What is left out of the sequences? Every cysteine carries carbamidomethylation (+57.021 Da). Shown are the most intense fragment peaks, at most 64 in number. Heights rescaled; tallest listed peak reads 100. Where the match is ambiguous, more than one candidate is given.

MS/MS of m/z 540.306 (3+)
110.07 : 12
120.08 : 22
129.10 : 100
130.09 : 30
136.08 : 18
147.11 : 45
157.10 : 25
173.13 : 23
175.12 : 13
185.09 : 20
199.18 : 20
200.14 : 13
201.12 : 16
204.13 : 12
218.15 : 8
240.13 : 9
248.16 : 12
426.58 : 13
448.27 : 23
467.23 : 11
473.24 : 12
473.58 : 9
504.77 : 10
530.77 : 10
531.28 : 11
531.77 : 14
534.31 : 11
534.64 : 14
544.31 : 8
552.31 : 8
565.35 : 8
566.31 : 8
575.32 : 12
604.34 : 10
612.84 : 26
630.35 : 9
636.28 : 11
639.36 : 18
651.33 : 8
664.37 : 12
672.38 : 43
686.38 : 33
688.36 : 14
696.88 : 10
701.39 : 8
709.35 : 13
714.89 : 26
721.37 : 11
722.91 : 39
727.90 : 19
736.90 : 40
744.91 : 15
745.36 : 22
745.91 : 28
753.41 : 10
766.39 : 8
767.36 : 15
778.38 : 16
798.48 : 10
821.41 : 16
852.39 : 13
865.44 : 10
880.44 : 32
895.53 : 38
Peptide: ILDQRNRQVTFTK
Match confidence: 99%
Molecular formula: C70H119N23O21
Theoretical neutral mass: 1617.8951 Da
Intensity explained: 41%
Bond coverage: 7 of 12
Measured neutral mass: 1617.896 Da
Residues whose order the peaks leave open: R5-T10
Peak identities:
110.07 : 12 = n/a
120.08 : 22 = immonium F
129.10 : 100 = y1-H2O
130.09 : 30 = y1-NH3
136.08 : 18 = n/a
147.11 : 45 = y1
157.10 : 25 = n/a
173.13 : 23 = n/a
175.12 : 13 = n/a
185.09 : 20 = n/a
199.18 : 20 = a2
200.14 : 13 = n/a
201.12 : 16 = n/a
204.13 : 12 = n/a
218.15 : 8 = n/a
240.13 : 9 = n/a
248.16 : 12 = y2
426.58 : 13 = y10³⁺
448.27 : 23 = n/a
467.23 : 11 = n/a
473.24 : 12 = n/a
473.58 : 9 = n/a
504.77 : 10 = n/a
530.77 : 10 = n/a
531.28 : 11 = n/a
531.77 : 14 = n/a
534.31 : 11 = precursor-H2O³⁺
534.64 : 14 = precursor-NH3³⁺
544.31 : 8 = n/a
552.31 : 8 = n/a
565.35 : 8 = n/a
566.31 : 8 = n/a
575.32 : 12 = y9²⁺
604.34 : 10 = n/a
612.84 : 26 = b10²⁺
630.35 : 9 = y10-H2O²⁺
636.28 : 11 = n/a
639.36 : 18 = y10²⁺
651.33 : 8 = n/a
664.37 : 12 = n/a
672.38 : 43 = n/a
686.38 : 33 = b11²⁺
688.36 : 14 = y11-NH3²⁺
696.88 : 10 = y11²⁺
701.39 : 8 = n/a
709.35 : 13 = n/a
714.89 : 26 = n/a
721.37 : 11 = n/a
722.91 : 39 = n/a
727.90 : 19 = b12-H2O²⁺
736.90 : 40 = b12²⁺
744.91 : 15 = y12-NH3²⁺
745.36 : 22 = n/a
745.91 : 28 = n/a
753.41 : 10 = y12²⁺
766.39 : 8 = n/a
767.36 : 15 = n/a
778.38 : 16 = n/a
798.48 : 10 = n/a
821.41 : 16 = n/a
852.39 : 13 = n/a
865.44 : 10 = n/a
880.44 : 32 = n/a
895.53 : 38 = n/a

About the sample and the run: Conditions of this sample: run type: standard. Note that fragmentation was by HCD. No biological sample was used; the peptides were synthesised.